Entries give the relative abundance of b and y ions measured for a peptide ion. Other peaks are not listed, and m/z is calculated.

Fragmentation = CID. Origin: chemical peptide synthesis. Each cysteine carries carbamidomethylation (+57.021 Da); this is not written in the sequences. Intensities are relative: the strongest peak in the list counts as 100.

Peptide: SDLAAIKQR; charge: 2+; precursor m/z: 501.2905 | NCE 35
175.1190 = 22 <y(1)>, 203.0663 = 7 <b(2)>, 272.6819 = 23 <y(4)(2+)>, 303.1775 = 43 <y(2)>
308.2005 = 9 <y(5)(2+)>, 316.1503 = 24 <b(3)>, 343.7190 = 50 <y(6)(2+)>, 350.2054 = 2 <b(7)(2+)>
387.1874 = 24 <b(4)>, 400.2610 = 75 <y(7)(2+)>, 414.2347 = 5 <b(8)(2+)>, 431.2725 = 62 <y(3)>
458.2245 = 35 <b(5)>, 544.3566 = 65 <y(4)>, 571.3086 = 23 <b(6)>, 615.3937 = 100 <y(5)>
686.4308 = 70 <y(6)>, 699.4036 = 8 <b(7)>, 799.5148 = 10 <y(7)>, 827.4622 = 10 <b(8)>

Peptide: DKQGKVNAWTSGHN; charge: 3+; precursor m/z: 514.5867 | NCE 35
186.5975 = 7 <b(3)(2+)>, 244.1292 = 33 <b(2)>, 258.1141 = 7 <y(5)(2+)>, 270.1197 = 17 <y(2)>
327.1411 = 17 <y(3)>, 328.6899 = 7 <b(6)(2+)>, 351.1537 = 10 <y(6)(2+)>, 372.1878 = 33 <b(3)>
385.7114 = 7 <b(7)(2+)>, 386.6723 = 10 <y(7)(2+)>, 414.1732 = 47 <y(4)>, 421.2299 = 13 <b(8)(2+)>
429.2092 = 10 <b(4)>, 443.6937 = 7 <y(8)(2+)>, 493.2279 = 17 <y(9)(2+)>, 557.3042 = 20 <b(5)>
564.7935 = 20 <b(10)(2+)>, 585.7861 = 93 <y(11)(2+)>, 608.3094 = 10 <b(11)(2+)>, 636.8202 = 17 <b(12)(2+)>
649.8154 = 93 <y(12)(2+)>, 656.3726 = 17 <b(6)>, 701.3002 = 53 <y(6)>, 705.3497 = 100 <b(13)(2+)>
770.4155 = 7 <b(7)>, 772.3373 = 23 <y(7)>, 841.4526 = 10 <b(8)>, 886.3802 = 10 <y(8)>
985.4486 = 7 <y(9)>

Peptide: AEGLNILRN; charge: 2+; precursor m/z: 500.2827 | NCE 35
201.0870 = 27 <b(2)>, 258.1085 = 20 <b(3)>, 289.1619 = 51 <y(2)>, 315.1901 = 1 <y(5)(2+)>
371.1925 = 29 <b(4)>, 400.2429 = 12 <y(7)(2+)>, 402.2459 = 84 <y(3)>, 434.2560 = 100 <b(8)(2+)>
464.7642 = 21 <y(8)(2+)>, 485.2354 = 32 <b(5)>, 515.3300 = 32 <y(4)>, 598.3195 = 35 <b(6)>
629.3729 = 89 <y(5)>, 711.4036 = 23 <b(7)>, 742.4570 = 8 <y(6)>, 799.4785 = 95 <y(7)>
867.5047 = 84 <b(8)>

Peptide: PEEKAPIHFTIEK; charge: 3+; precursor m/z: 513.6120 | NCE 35
147.1128 = 2 <y(1)>, 227.1026 = 22 <b(2)>, 242.6237 = 2 <b(4)(2+)>, 276.1554 = 4 <y(2)>
326.6687 = 5 <b(6)(2+)>, 356.1452 = 13 <b(3)>, 383.2107 = 9 <b(7)(2+)>, 387.7109 = 30 <y(6)(2+)>
389.2395 = 5 <y(3)>, 444.2529 = 8 <y(7)(2+)>, 451.7402 = 57 <b(8)(2+)>, 484.2402 = 20 <b(4)>
490.2871 = 26 <y(4)>, 492.7793 = 36 <y(8)(2+)>, 525.2744 = 8 <b(9)(2+)>, 528.2979 = 13 <y(9)(2+)>
555.2773 = 7 <b(5)>, 575.7982 = 15 <b(10)(2+)>, 592.3453 = 22 <y(10)(2+)>, 632.3402 = 14 <b(11)(2+)>
637.3555 = 44 <y(5)>, 652.3301 = 6 <b(6)>, 656.8666 = 100 <y(11)(2+)>, 696.8615 = 42 <b(12)(2+)>
721.3879 = 30 <y(12)(2+)>, 765.4141 = 10 <b(7)>, 774.4145 = 17 <y(6)>, 887.4985 = 2 <y(7)>
902.4730 = 1 <b(8)>, 984.5513 = 12 <y(8)>, 1055.5884 = 5 <y(9)>

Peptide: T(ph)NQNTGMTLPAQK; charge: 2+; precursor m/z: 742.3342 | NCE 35
275.1714 = 4 <y(2)>, 346.2085 = 3 <y(3)>, 423.2311 = 2 <y(8)(2+)>, 424.1228 = 2 <b(3)>
443.2613 = 100 <y(4)>, 538.1657 = 2 <b(4)>, 556.3453 = 15 <y(5)>, 594.8057 = 7 <y(11)(2+)>
639.2134 = 8 <b(5)>, 651.8271 = 4 <y(12)(2+)>, 657.3930 = 21 <y(6)>, 696.2349 = 3 <b(6)>
788.4335 = 13 <y(7)>, 827.2753 = 1 <b(7)>, 845.4550 = 11 <y(8)>, 928.3230 = 3 <b(8)>
946.5026 = 5 <y(9)>, 1041.4071 = 14 <b(9)>, 1060.5455 = 9 <y(10)>, 1188.6041 = 1 <y(11)>
1209.4969 = 1 <b(11)>, 1337.5555 = 3 <b(12)>

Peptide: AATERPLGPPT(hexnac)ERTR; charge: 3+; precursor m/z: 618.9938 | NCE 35
216.6375 = 9 <y(3)(2+)>, 244.1292 = 3 <b(3)>, 276.1666 = 4 <y(2)>, 370.2085 = 3 <b(7)(2+)>
373.1718 = 5 <b(4)>, 398.7192 = 3 <b(8)(2+)>, 432.2677 = 8 <y(3)>, 433.2223 = 4 <y(5)(2+)>
447.2456 = 3 <b(9)(2+)>, 481.7487 = 4 <y(6)(2+)>, 529.2729 = 19 <b(5)>, 530.2751 = 28 <y(7)(2+)>
558.7858 = 11 <y(8)(2+)>, 561.3104 = 2 <y(4)>, 615.3279 = 1 <y(9)(2+)>, 663.8542 = 95 <y(10)(2+)>
712.3568 = 5 <b(12)(2+)>, 739.4097 = 17 <b(7)>, 741.9048 = 10 <y(11)(2+)>, 790.4073 = 2 <b(13)(2+)>
796.4312 = 100 <b(8)>, 806.4261 = 11 <y(12)(2+)>, 840.9312 = 11 <b(14)(2+)>, 856.9500 = 13 <y(13)(2+)>
892.4685 = 3 <y(14)(2+)>, 893.4839 = 2 <b(9)>, 962.4902 = 4 <y(6)>

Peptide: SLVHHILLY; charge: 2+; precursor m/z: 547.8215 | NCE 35
182.0812 = 7 <y(1)>, 201.1234 = 2 <b(2)>, 295.1652 = 23 <y(2)>, 344.2005 = 3 <b(6)(2+)>
398.2292 = 1 <y(6)(2+)>, 400.7425 = 32 <b(7)(2+)>, 408.2493 = 4 <y(3)>, 437.2507 = 2 <b(4)>
447.7634 = 5 <y(7)(2+)>, 457.2845 = 100 <b(8)(2+)>, 521.3334 = 1 <y(4)>, 574.3096 = 3 <b(5)>
658.3923 = 2 <y(5)>, 687.3937 = 14 <b(6)>, 795.4512 = 4 <y(6)>, 800.4777 = 51 <b(7)>
894.5196 = 3 <y(7)>, 913.5618 = 12 <b(8)>

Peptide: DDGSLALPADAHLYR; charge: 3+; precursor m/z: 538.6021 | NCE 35
231.0612 = 5 <b(2)>, 288.0826 = 4 <b(3)>, 330.1848 = 9 <y(5)(2+)>, 338.1823 = 2 <y(2)>
375.1147 = 10 <b(4)>, 451.2664 = 2 <y(3)>, 471.7432 = 43 <y(8)(2+)>, 488.1987 = 10 <b(5)>
528.2853 = 45 <y(9)(2+)>, 559.2358 = 2 <b(6)>, 563.8038 = 100 <y(10)(2+)>, 582.2700 = 1 <b(12)(2+)>
588.3253 = 2 <y(4)>, 620.3458 = 57 <y(11)(2+)>, 638.8120 = 1 <b(13)(2+)>, 659.3624 = 1 <y(5)>
663.8619 = 44 <y(12)(2+)>, 672.3199 = 2 <b(7)>, 692.3726 = 49 <y(13)(2+)>, 774.3893 = 1 <y(6)>
942.4792 = 11 <y(8)>

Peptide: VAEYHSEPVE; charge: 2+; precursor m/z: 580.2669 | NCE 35
171.1128 = 2 <b(2)>, 247.1288 = 4 <y(2)>, 300.1554 = 2 <b(3)>, 344.1816 = 58 <y(3)>
457.2061 = 31 <b(8)(2+)>, 463.2187 = 2 <b(4)>, 473.2242 = 2 <y(4)>, 495.2142 = 6 <y(8)(2+)>
506.7404 = 65 <b(9)(2+)>, 530.7327 = 7 <y(9)(2+)>, 560.2562 = 5 <y(5)>, 600.2776 = 6 <b(5)>
687.3097 = 2 <b(6)>, 697.3151 = 3 <y(6)>, 816.3522 = 100 <b(7)>, 860.3785 = 8 <y(7)>
913.4050 = 12 <b(8)>, 989.4211 = 21 <y(8)>, 1012.4734 = 91 <b(9)>, 1060.4581 = 3 <y(9)>

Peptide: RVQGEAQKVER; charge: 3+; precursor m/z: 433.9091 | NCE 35
175.1190 = 33 <y(1)>, 266.1661 = 13 <y(4)(2+)>, 304.1616 = 33 <y(2)>, 321.1719 = 20 <b(6)(2+)>
330.1954 = 13 <y(5)(2+)>, 365.7140 = 73 <y(6)(2+)>, 384.2354 = 20 <b(3)>, 385.2012 = 20 <b(7)(2+)>
403.2299 = 93 <y(3)>, 441.2568 = 13 <b(4)>, 458.7460 = 20 <y(8)(2+)>, 498.7829 = 13 <b(9)(2+)>
522.7753 = 7 <y(9)(2+)>, 531.3250 = 73 <y(4)>, 563.3042 = 33 <b(10)(2+)>, 570.2994 = 100 <b(5)>
572.3094 = 20 <y(10)(2+)>, 641.3365 = 47 <b(6)>, 659.3835 = 13 <y(5)>, 769.3951 = 33 <b(7)>

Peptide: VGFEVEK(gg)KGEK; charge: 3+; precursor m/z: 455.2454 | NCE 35
157.0972 = 5 <b(2)>, 304.1656 = 1 <b(3)>, 352.2085 = 7 <y(5)(2+)>, 416.7298 = 4 <y(6)(2+)>
433.2082 = 2 <b(4)>, 466.2640 = 11 <y(7)(2+)>, 530.7853 = 12 <y(8)(2+)>, 532.2766 = 1 <b(5)>
604.3195 = 100 <y(9)(2+)>, 609.3117 = 3 <b(10)(2+)>, 632.8303 = 94 <y(10)(2+)>, 661.3192 = 1 <b(6)>

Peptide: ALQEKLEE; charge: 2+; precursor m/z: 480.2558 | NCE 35
148.0604 = 14 <y(1)>, 185.1284 = 22 <b(2)>, 277.1030 = 6 <y(2)>, 313.1870 = 11 <b(3)>
388.1953 = 100 <y(6)(2+)>, 390.1871 = 3 <y(3)>, 406.7292 = 11 <b(7)(2+)>, 442.2296 = 5 <b(4)>
444.7373 = 8 <y(7)(2+)>, 518.2820 = 9 <y(4)>, 570.3246 = 4 <b(5)>, 647.3246 = 38 <y(5)>
683.4086 = 13 <b(6)>, 775.3832 = 70 <y(6)>, 812.4512 = 48 <b(7)>

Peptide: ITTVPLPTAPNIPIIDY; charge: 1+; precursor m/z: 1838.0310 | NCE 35
620.3290 = 31 <y(5)>, 733.4131 = 7 <y(6)>, 894.5295 = 7 <b(9)>, 944.5088 = 100 <y(8)>
991.5823 = 10 <b(10)>, 1015.5459 = 31 <y(9)>, 1105.6252 = 10 <b(11)>, 1213.6464 = 83 <y(11)>
1218.7092 = 66 <b(12)>, 1423.7832 = 100 <y(13)>, 1428.8461 = 7 <b(14)>, 1522.8516 = 10 <y(14)>
1541.9302 = 10 <b(15)>, 1623.8993 = 3 <y(15)>, 1656.9570 = 7 <b(16)>, 1724.9469 = 7 <y(16)>